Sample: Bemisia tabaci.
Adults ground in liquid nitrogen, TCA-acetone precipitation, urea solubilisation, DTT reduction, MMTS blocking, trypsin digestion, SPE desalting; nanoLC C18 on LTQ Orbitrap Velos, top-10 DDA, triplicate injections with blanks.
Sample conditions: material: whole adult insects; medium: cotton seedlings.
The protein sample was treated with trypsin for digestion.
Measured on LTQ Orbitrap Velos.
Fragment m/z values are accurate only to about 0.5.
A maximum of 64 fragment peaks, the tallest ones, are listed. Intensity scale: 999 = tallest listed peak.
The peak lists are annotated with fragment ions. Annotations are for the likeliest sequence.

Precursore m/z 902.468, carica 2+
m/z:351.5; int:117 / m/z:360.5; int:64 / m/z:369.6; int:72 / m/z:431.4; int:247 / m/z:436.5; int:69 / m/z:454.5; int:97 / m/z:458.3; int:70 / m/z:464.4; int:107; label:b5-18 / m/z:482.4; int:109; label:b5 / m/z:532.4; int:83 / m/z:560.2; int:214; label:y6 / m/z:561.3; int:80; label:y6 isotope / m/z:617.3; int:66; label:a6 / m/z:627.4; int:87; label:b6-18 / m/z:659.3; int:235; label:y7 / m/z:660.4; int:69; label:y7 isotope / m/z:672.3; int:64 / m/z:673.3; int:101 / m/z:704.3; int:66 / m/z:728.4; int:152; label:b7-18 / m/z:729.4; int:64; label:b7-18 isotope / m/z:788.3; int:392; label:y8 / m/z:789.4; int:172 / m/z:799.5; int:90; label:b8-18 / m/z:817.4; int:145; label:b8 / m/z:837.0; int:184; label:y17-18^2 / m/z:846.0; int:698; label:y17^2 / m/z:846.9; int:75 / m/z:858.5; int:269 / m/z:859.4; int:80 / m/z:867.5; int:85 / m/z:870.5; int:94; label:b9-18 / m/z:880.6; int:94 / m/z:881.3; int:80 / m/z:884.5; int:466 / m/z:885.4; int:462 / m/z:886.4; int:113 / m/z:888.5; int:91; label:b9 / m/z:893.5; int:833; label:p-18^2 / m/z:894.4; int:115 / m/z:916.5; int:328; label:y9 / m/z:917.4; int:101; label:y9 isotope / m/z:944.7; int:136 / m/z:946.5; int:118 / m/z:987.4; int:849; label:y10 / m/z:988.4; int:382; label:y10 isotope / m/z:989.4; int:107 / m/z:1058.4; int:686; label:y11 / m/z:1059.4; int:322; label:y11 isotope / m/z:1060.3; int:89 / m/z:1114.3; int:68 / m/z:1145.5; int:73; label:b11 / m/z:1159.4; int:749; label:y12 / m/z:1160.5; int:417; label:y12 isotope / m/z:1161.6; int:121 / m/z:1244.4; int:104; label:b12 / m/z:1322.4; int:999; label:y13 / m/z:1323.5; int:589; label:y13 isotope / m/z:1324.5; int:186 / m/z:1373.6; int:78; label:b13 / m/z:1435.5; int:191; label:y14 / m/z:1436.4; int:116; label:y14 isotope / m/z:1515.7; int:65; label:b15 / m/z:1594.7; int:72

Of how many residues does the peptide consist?
Its length is 18 residues.

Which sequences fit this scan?
  LPGTIYTAAQEVEAAGGR (prob. 99%)

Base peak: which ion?
What appears at m/z 1322.4 is y13, namely the last 13 residues (YTAAQEVEAAGGR), charge 1+.

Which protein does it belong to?
Hydroxysteroid dehydrogenase-like protein 2 (BEMITA_LOCUS8450, A0A9P0AFU0), residues 49 to 66.

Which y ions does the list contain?
y6, y7, y8, y9, y10, y11, y12, y13, y14 and y17.